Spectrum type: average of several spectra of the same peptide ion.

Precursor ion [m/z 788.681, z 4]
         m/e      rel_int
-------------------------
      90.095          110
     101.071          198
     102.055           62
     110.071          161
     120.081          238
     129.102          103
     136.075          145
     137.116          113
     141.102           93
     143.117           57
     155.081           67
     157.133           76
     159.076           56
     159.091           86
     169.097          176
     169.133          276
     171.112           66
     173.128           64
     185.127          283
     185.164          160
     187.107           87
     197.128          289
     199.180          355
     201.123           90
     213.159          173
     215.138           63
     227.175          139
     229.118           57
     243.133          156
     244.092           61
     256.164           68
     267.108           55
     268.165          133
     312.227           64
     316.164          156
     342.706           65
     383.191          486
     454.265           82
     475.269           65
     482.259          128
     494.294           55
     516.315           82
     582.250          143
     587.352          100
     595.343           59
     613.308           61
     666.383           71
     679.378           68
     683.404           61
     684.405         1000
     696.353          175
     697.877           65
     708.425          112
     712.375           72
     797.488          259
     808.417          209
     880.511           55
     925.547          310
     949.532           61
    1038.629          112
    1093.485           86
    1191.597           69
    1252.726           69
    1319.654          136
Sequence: IITDVHEPSQAQPVADVVDVIQLPAFLAR(+10)
P(correct): 99%
Competing matches: none
Mods: a heavy SILAC label on R29
Elemental formula: C136[13C]6H229N33[15N]4O43
Matched intensity: 71%
Bond coverage: 14 of 28
Protein match: 2-dehydro-3-deoxyphosphooctonate aldolase (kdsA, P0A715)
Residues: 92-120
Peak annotations:
101.071: imm. Q
102.055: imm. E
110.071: imm. H
120.081: imm. F
141.102: int. PA-CO
143.117: int. VA-CO
169.097: int. PA
169.133: int. PV-CO
171.112: int. VA
185.127: y1
185.164: int. VI-CO
197.128: int. PV
199.180: a2
213.159: int. VI
215.138: int. IT
227.175: b2
256.164: y2
267.108: int. HE
268.165: int. PVA
316.164: int. PAF
342.706: y6²⁺
383.191: int. PVAD
482.259: int. PVADV
516.315: y4
587.352: y5
679.378: b6
684.405: y6
797.488: y7
808.417: b7
925.547: y8
1038.629: y9
1191.597: b11
1252.726: y11
1319.654: b12

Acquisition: Organism: Escherichia coli. Tandem mass spectra were obtained by HCD.